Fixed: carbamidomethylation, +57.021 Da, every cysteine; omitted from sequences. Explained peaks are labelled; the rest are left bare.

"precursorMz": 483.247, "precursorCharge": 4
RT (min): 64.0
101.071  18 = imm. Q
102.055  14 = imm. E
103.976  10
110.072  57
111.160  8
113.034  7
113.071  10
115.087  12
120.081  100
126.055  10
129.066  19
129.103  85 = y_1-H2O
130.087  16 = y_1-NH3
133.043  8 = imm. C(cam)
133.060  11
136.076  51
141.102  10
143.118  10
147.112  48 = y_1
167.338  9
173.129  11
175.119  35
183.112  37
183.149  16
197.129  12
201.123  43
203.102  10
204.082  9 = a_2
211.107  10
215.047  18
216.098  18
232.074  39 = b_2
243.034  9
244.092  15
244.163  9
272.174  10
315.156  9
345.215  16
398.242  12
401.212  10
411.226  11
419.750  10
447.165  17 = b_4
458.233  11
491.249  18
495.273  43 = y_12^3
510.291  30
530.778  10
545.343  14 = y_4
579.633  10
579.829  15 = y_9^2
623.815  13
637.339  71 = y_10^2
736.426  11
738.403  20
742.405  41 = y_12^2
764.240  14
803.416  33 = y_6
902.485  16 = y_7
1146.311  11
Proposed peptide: ACTNPIDQKVEEELRK
Est. probability: 99%
Could also be: none in contention
Monoisotopic mass: 1928.9626 Da
Bond coverage: 8 of 15
Protein: General transcription factor 3C polypeptide 5 (Gtf3c5, Q8R2T8)
Protein positions: 241-256
Observed mass: 1928.959 Da

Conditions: Taxonomy: Mus musculus. Recorded for this sample: strain: E14 embryonic stem cells; material: nuclear extract; genotype: endogenous N-terminal FLAG-HA-tagged Kat6b; treatment: FLAG affinity purification, bait KAT6B; extract: anti-FLAG pull-down eluate, in-gel trypsin digest. Enzymatic digestion was performed using trypsin. The spectra come from Orbitrap Fusion Lumos, and fragmentation was by HCD.